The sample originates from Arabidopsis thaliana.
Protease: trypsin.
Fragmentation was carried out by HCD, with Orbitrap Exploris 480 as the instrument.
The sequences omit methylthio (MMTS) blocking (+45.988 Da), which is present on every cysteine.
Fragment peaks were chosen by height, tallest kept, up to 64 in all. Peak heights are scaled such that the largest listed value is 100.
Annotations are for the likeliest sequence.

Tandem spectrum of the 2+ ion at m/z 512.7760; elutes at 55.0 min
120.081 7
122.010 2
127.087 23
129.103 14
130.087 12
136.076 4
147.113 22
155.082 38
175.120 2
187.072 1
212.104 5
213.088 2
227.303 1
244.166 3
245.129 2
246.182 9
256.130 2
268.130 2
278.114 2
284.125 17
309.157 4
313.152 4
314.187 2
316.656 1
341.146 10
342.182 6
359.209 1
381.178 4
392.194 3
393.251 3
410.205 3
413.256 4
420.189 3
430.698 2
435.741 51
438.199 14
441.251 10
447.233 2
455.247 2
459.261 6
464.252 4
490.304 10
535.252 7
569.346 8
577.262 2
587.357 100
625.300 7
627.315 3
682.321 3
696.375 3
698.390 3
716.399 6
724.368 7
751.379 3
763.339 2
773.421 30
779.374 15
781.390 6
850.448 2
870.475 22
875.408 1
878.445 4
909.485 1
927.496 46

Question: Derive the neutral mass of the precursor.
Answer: 1023.537 Da = 2 × (m/z − 1.00728).

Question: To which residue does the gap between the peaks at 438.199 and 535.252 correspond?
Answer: The interval measures 97.053 and matches proline (P), residue mass 97.053.

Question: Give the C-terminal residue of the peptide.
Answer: That is lysine (K).

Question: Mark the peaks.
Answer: y1 at 147.113; y2 at 246.182; y3 at 393.251; y4 at 490.304; y5 at 587.357; y6 at 716.399; y7 at 773.421; y8 at 870.475; y8²⁺ at 435.741; y9 at 927.496; y9²⁺ at 464.252; b2 at 155.082; b4 at 309.157; b5 at 438.199; b6 at 535.252; b8 at 779.374; b9 at 878.445; y1-H2O at 129.103; y1-NH3 at 130.087; y6-H2O at 698.390; y9-H2O at 909.485; y9-H2O²⁺ at 455.247; b5-H2O at 420.189; a2 at 127.087; a5 at 410.205; a8 at 751.379; a9 at 850.448; internal GE at 187.072; internal GPG at 212.104; internal PF at 245.129; internal PGE at 284.125; internal GPGE at 341.146; internal PPF at 342.182; internal PGEP at 381.178; internal PPFV at 441.251; internal PGEPPF at 625.300; Imm-F at 120.081

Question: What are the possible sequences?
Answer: PGPGEPPFVK
Certainty: firm, 99%
Competing matches: none in contention

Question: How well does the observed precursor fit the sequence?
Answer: -1.4 ppm, based on a calculated m/z of 512.7767.

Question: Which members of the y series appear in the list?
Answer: y1, y2, y3, y4, y5, y6, y7, y8 and y9.